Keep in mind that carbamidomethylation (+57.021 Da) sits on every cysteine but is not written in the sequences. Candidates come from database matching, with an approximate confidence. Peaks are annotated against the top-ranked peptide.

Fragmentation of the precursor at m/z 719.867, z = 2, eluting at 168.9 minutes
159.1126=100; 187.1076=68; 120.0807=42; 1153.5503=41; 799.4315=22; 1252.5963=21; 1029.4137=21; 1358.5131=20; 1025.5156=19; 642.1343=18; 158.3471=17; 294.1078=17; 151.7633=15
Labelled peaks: y9 = 1153.5503 | b2 +SV = 187.1076 | b7 = 799.4315 | b9 +PE = 1025.5156 | a2 = 159.1126 | imm(F) = 120.0807
Assignment: SVVDELRPEFTF (fairly high, 90%)
Modifications: none; Monoisotopic mass: 1437.7140 Da; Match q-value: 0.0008; Neutral mass: 1437.719 Da; Peptide ends: one end was not made by the enzyme; Order taken from the database: S1-V2, D4-R7, P8-E9, F10-F12

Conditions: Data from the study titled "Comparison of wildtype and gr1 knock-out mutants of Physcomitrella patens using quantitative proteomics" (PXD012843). Organism: Physcomitrium patens. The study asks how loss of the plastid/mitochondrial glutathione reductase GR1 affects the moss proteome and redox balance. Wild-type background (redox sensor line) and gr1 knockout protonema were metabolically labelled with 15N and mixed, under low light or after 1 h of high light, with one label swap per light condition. Conditions of this sample: material: protonema; treatment: low light; mixed genotypes: wild type background (plastid roGFP2 sensor line) and gr1 knockout. Digestion was done with trypsin. Tandem mass spectra were obtained on Q Exactive by means of HCD fragmentation.